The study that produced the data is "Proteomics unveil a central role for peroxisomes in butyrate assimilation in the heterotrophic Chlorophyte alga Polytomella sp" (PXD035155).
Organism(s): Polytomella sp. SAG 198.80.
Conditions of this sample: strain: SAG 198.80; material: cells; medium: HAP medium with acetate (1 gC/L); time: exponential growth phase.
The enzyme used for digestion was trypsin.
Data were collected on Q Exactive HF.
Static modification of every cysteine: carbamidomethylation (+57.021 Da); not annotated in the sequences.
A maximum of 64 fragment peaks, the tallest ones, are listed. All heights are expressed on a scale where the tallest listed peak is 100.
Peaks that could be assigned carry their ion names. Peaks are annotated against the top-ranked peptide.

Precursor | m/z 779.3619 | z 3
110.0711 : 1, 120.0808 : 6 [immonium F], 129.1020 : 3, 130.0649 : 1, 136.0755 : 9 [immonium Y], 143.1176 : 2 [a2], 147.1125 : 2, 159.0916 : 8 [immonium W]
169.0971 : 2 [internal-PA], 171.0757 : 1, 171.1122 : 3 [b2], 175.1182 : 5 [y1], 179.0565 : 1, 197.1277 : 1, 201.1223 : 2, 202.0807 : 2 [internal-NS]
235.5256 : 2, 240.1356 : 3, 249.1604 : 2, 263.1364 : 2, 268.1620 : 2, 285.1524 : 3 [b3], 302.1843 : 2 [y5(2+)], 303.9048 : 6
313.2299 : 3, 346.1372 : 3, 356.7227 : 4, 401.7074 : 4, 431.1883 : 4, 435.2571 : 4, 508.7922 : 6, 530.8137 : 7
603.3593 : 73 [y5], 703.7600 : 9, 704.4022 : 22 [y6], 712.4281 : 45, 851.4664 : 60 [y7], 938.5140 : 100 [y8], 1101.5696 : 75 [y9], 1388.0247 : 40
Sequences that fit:
- AVNSSDGMTADWYSFTPAFLR (0.90)
Molecular formula: C105H150N26O33S | Bond coverage: 8 of 20 | Source protein: GMP synthase [glutamine-hydrolyzing] (PPAR00522_LOCUS17703, A0A7S0YS74)